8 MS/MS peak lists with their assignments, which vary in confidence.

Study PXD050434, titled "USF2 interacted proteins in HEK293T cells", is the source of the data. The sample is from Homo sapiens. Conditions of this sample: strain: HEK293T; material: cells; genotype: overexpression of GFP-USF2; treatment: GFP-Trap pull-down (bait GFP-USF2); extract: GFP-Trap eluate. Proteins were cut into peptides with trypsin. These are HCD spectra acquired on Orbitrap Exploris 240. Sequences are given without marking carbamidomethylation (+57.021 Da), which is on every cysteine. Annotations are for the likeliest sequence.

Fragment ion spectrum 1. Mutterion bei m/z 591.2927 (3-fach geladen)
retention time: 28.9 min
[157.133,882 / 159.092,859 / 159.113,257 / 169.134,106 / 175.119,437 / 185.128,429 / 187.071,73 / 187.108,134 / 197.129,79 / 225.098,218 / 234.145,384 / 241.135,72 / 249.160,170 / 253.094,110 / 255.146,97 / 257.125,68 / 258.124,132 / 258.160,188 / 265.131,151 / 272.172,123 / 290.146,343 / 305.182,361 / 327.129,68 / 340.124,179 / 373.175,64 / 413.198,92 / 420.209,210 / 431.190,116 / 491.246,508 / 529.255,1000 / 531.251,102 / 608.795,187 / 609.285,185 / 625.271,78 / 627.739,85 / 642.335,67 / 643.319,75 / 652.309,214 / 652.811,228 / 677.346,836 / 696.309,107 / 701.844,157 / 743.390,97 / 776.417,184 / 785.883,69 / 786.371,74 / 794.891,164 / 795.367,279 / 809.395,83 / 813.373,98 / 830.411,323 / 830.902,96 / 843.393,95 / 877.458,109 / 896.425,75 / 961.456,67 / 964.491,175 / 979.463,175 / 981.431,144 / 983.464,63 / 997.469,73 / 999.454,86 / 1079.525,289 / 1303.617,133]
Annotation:
175.119 y1+ +R
272.172 y2+ +P
529.255 y4+ +PC
265.131 y4++
642.335 y5+ +I
743.390 y6+ +T
830.411 y7+ +S
431.190 b4+
843.393 b8+
255.146 y2-NH3+
Hits:
- SSQQPVSEVSTIPCPR	high, 99%
Cleavages seen: 8 of 15 | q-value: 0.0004

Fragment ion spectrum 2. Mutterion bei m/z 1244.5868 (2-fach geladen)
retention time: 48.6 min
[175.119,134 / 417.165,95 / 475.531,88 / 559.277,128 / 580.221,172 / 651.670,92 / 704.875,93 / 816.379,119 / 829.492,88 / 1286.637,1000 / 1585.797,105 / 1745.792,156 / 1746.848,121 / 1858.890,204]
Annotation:
175.119 y1+ +R
559.277 y5+
816.379 y8+ +GAE
1286.637 y12+
1585.797 y15+ +GEL
1745.792 y16+ +C
1858.890 y17+ +L
Hits:
- MPWSQLCGELPPLYGAEPEASR	fairly high, 90%
Cleavages seen: 7 of 21 | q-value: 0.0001

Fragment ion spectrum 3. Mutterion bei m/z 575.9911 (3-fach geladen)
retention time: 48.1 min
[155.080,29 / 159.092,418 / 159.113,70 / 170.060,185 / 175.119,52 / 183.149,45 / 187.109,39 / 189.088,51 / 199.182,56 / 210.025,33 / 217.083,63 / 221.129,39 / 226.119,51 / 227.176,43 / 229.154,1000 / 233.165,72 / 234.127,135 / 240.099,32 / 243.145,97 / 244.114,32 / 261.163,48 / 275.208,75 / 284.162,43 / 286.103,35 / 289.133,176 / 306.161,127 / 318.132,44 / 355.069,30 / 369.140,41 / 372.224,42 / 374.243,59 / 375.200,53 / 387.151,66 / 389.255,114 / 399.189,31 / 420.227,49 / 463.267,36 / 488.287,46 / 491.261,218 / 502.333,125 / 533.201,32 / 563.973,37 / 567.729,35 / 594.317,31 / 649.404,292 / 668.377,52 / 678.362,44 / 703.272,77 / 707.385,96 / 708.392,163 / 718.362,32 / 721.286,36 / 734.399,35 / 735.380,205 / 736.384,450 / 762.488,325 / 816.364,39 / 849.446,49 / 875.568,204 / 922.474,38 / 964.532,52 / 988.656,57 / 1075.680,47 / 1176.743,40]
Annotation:
275.208 y2+ +KK
389.255 y3+ +N
502.333 y4+ +L
649.404 y5+ +F
762.488 y6+ +L
875.568 y7+ +I
988.656 y8+ +I
1075.680 y9+ +S
1176.743 y10+ +T
372.224 y3-NH3+
306.161 a2+
318.132 internal TDT
374.243 internal ILF
375.200 internal FLN
488.287 internal LFLN
159.092 immonium W
Hits:
- WFTDTSIILFLNKK	high, 99%
Cleavages seen: 9 of 13 | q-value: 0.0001

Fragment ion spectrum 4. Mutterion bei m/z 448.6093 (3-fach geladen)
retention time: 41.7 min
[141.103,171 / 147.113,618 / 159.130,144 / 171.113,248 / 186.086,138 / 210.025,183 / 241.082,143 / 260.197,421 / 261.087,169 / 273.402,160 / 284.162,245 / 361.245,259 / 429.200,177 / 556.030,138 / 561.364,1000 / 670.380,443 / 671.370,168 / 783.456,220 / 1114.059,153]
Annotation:
147.113 y1+ +K
260.197 y2+ +L
361.245 y3+ +T
561.364 y5+ +IS
670.380 b6+
783.456 b7+ +L
141.103 b3-H2O++
171.113 internal GL
429.200 internal GLEE
Hits:
- LKGLEELISTLK	fairly high, 90%
Cleavages seen: 5 of 11 | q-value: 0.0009

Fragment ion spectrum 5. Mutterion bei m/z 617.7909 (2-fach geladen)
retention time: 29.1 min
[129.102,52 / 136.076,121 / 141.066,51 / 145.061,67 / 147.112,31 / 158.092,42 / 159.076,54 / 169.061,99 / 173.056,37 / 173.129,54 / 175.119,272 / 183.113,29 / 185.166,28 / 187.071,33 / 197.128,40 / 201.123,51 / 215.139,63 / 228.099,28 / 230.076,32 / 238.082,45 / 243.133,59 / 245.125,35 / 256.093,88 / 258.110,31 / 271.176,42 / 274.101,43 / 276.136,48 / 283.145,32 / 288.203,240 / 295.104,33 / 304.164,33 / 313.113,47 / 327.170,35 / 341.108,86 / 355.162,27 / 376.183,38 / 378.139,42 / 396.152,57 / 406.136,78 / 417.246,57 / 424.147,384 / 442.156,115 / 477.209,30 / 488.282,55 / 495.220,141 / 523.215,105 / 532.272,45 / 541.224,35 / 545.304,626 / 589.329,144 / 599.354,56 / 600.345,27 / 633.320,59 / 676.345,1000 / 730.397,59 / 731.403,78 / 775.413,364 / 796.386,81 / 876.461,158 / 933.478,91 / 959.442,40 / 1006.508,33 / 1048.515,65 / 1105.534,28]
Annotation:
147.112 y1+ +K
376.183 y3+ +ND
532.272 y5+ +GV
633.320 y6+ +T
796.386 y7+ +Y
959.442 y8+ +Y
276.136 b3+ +AGF
129.102 y1-H2O+
136.076 immonium Y
Hits:
- AGFYYTGVNDK	fairly high, 90%
Cleavages seen: 6 of 10 | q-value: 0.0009

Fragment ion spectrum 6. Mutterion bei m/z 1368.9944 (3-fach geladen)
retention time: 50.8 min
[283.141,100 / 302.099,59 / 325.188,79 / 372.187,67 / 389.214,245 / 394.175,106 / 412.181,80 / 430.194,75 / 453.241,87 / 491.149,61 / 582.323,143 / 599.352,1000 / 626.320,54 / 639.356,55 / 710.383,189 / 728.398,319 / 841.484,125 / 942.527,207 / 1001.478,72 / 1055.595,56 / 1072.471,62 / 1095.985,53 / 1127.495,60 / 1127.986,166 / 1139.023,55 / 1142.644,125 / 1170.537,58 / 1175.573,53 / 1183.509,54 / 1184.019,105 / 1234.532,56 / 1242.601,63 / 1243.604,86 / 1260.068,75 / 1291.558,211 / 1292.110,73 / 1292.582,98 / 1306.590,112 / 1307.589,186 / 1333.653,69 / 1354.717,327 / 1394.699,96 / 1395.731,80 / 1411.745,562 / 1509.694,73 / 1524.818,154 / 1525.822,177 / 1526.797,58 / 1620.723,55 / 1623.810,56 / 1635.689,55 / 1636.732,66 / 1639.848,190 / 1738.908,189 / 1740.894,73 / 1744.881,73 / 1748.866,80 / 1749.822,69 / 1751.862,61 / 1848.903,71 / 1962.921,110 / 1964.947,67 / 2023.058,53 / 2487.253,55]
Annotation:
389.214 y3+ +NQK
599.352 y5+ +PL
728.398 y6+ +E
841.484 y7+ +I
942.527 y8+ +T
1055.595 y9+ +L
1142.644 y10+ +S
1354.717 y12+ +PD
1411.745 y13+ +G
1524.818 y14+ +I
1639.848 y15+ +D
1738.908 y16+ +V
2023.058 y19+ +GNI
491.149 b4+
1072.471 b9+
1306.590 b11+ +PH
1127.495 b20++
1184.019 b21++ +I
372.187 y3-NH3+
582.323 y5-NH3+
710.383 y6-H2O+
1394.699 y13-NH3+
302.099 internal EDG
325.188 internal PLN
430.194 internal EDGK
1525.822 y14+ isotope
Hits:
- [Acetyl]-M[Oxidation]EDGKPVWAPHPTDGFQMGNIVDIGPDSLTIEPLNQK	fairly high, 85%
- another sequence or form	very low, 15%
Cleavages seen: 17 of 36 | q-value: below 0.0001

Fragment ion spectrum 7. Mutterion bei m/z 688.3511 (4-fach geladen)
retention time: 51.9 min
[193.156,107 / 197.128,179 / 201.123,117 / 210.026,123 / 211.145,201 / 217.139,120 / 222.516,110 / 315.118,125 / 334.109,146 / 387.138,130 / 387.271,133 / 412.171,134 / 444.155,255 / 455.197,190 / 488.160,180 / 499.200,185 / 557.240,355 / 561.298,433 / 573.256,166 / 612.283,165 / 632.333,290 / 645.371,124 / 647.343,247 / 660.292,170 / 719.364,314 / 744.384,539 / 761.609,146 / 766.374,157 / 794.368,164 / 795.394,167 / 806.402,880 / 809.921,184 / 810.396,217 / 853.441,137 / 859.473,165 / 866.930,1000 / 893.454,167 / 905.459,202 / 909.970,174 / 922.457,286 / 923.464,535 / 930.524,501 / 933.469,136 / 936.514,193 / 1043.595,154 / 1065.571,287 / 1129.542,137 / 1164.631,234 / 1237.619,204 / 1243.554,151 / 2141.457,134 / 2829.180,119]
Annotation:
561.298 y5+
632.333 y6+ +A
719.364 y7+ +S
806.402 y8+ +S
905.459 y9+ +V
766.374 b6+
1237.619 b10+
744.384 b12++ +HL
866.930 b14++ +MN
923.464 b15++ +I
Hits:
- YRMPFAWTAIHLMNIVSSAGSLER	fairly high, 90%
Cleavages seen: 9 of 23 | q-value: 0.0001

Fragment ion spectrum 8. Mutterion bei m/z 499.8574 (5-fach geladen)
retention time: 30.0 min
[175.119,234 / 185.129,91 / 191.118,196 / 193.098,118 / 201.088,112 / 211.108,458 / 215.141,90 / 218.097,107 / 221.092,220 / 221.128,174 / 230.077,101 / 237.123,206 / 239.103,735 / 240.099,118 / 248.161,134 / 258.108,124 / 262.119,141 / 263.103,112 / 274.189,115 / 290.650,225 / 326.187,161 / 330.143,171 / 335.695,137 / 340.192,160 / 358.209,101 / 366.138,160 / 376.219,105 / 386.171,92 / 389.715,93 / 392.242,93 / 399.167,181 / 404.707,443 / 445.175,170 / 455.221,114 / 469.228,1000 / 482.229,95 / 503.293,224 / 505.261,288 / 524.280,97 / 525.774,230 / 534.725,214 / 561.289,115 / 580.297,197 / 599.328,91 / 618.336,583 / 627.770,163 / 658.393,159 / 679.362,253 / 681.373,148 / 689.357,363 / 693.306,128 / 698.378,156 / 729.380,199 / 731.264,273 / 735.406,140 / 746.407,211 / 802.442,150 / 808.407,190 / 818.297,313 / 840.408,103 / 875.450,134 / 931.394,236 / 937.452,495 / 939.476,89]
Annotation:
175.119 y1+ +R
681.373 y7+
389.715 y8++ +P
258.108 b3+ +AAD
326.187 y3-NH3+
240.099 b3-H2O+
Hits:
- AADRLPNLSSPSAEGPPGPPSGPAPR	low, 60%
- another sequence or form	low, 40%